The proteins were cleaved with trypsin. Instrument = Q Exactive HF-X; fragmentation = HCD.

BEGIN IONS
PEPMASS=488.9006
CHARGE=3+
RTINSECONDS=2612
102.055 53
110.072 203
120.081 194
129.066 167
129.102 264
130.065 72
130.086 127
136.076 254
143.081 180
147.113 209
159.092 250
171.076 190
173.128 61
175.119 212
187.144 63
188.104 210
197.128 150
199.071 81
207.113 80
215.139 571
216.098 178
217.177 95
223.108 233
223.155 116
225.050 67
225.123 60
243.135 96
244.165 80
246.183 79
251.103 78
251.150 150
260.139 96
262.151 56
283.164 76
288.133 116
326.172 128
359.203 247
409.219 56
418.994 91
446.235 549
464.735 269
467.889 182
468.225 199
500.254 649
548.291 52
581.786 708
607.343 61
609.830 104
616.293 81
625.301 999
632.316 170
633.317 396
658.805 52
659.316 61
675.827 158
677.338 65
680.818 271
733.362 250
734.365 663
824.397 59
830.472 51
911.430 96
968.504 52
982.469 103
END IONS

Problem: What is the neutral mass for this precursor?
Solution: (m/z − 1.00728) × 3 = 1463.680 Da.

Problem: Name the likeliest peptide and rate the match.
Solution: NTSYASFERFSR, 99%

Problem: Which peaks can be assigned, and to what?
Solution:
102.055 E immonium
120.081 F immonium
136.076 Y immonium
175.119 y1
188.104 a2
199.071 b2-17
216.098 b2
262.151 y2
283.164 y4^2+
409.219 y3
464.735 y7^2+
500.254 y8^2+
548.291 y4-17
581.786 y9^2+
616.293 y10-18^2+
625.301 y10^2+
675.827 y11^2+
677.338 y5-17
824.397 y6-17
911.430 y7-17
982.469 y8-17

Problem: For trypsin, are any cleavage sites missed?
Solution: The enzyme failed to cut after R9, giving a count of 1.

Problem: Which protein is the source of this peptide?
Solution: Death-associated protein kinase 3 (Dapk3, O54784), residues 311 to 322.

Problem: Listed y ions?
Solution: y1, y2, y3, y4, y7, y8, y9, y10 and y11.